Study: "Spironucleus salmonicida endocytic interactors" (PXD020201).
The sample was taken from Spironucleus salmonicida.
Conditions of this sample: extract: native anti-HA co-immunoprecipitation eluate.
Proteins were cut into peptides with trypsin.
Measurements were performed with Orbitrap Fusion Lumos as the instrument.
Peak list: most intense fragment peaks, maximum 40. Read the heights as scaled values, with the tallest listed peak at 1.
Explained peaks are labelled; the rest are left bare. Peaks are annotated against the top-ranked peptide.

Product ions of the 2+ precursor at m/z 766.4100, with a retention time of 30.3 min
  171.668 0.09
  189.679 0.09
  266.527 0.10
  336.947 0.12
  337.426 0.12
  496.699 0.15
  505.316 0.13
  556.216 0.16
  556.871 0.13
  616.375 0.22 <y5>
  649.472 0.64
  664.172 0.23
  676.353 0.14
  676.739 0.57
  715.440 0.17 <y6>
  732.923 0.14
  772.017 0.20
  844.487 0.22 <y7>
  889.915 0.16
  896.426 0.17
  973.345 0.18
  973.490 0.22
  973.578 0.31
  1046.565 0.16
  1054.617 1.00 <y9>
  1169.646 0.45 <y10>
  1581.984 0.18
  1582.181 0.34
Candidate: AYQDPLEVSILQR 90%
Share of listed intensity explained: 30%; Bond coverage: 5 of 12; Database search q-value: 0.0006; Protein's organism: Spironucleus salmonicida; Residues the ladder does not order: A1-Q3, P5-L6, S9-R13